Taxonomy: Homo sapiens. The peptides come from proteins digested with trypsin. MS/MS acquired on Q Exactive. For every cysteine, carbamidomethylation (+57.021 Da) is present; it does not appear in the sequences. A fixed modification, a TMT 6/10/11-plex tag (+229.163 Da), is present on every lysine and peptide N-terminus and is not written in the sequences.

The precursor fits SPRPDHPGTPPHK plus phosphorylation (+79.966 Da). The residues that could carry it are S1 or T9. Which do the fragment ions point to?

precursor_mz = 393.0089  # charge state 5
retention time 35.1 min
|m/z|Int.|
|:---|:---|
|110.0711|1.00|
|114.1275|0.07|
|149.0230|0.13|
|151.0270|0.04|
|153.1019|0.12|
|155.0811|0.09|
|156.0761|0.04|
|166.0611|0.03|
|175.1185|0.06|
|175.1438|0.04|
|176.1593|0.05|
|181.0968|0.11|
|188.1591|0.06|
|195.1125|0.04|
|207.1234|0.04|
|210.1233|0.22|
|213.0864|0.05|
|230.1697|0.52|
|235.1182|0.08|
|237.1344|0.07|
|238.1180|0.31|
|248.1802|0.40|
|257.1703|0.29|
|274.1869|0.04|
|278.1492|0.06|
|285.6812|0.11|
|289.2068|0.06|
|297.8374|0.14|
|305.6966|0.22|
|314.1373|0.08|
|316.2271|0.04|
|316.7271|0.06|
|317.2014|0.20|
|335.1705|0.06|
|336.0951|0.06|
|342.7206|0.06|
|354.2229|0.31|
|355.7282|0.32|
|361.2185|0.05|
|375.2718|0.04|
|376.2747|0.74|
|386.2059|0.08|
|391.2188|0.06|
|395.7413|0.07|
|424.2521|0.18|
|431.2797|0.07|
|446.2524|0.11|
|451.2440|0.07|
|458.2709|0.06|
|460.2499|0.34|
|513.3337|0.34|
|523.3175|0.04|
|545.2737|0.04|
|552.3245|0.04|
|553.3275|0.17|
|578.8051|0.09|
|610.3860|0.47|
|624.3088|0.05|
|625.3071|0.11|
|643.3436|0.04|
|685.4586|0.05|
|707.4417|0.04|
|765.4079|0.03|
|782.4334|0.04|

Result: site T9, SPRPDHPGT[+79.9663]PPHK. On the basis of b3++ at 285.6812, b1 at 317.2014 and b6++ at 460.2499, the site that fits is T9, not S1.

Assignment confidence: 0.99
What each peak is: y1 = 376.2747 | y2 = 513.3337 | y2++ = 257.1703 | y3 = 610.3860 | y3++ = 305.6966 | y4 = 707.4417 | y4++ = 354.2229 | b1 = 317.2014 | b3++ = 285.6812 | b5 = 782.4334 | b6++ = 460.2499 | y5-H3PO4++ = 395.7413 | y6-H3PO4++ = 424.2521 | b3-NH3 = 553.3275 | b5-NH3 = 765.4079 | b6-H2O++ = 451.2440 | b9-H3PO4++ = 578.8051 | a1 = 289.2068 | int PG = 155.0811 | int PP = 195.1125 | int HP-CO = 207.1234 | int PD = 213.0864 | int HP = 235.1182 | int PGT[+79.9663] = 336.0951 | H immonium = 110.0711 | whole tag = 230.1697